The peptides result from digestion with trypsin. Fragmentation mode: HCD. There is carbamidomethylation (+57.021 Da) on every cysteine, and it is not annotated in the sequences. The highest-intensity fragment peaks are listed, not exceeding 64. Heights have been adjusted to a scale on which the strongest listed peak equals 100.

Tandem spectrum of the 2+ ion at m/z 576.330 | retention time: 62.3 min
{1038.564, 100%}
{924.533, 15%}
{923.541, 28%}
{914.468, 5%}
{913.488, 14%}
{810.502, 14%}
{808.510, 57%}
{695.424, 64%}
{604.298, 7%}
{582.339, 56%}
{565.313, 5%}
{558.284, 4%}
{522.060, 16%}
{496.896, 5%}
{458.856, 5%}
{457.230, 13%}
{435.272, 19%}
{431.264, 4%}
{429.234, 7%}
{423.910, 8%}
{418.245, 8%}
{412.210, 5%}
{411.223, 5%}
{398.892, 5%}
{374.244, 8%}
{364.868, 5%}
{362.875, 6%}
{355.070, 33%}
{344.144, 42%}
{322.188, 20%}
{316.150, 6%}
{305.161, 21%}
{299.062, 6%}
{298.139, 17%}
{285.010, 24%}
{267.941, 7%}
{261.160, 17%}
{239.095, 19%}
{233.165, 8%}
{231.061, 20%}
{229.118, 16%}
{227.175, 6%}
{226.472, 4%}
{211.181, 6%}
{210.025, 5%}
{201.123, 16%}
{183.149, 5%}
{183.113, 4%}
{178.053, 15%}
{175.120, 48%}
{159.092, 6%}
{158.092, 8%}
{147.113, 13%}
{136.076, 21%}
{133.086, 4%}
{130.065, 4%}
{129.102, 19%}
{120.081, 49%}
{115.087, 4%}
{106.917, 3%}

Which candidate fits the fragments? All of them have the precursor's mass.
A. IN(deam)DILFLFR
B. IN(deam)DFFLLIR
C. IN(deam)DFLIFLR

IN(deam)DILFLFR, option A.

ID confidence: 90%
Fragment assignments:
m/z 120.08: Imm-F
m/z 158.09: y1-NH3
m/z 175.12: y1
m/z 201.12: a2
m/z 227.18: internal IL
m/z 229.12: b2
m/z 231.06: internal N(deam)D
m/z 233.17: internal LF-CO
m/z 261.16: internal LF
m/z 305.16: y2-NH3
m/z 316.15: a3
m/z 322.19: y2
m/z 344.14: b3
m/z 374.24: internal ILF
m/z 418.25: y3-NH3
m/z 429.23: a4
m/z 435.27: y3
m/z 457.23: b4
m/z 565.31: y4-NH3
m/z 582.34: y4
m/z 695.42: y5
m/z 808.51: y6
m/z 923.54: y7
m/z 1038.56: y8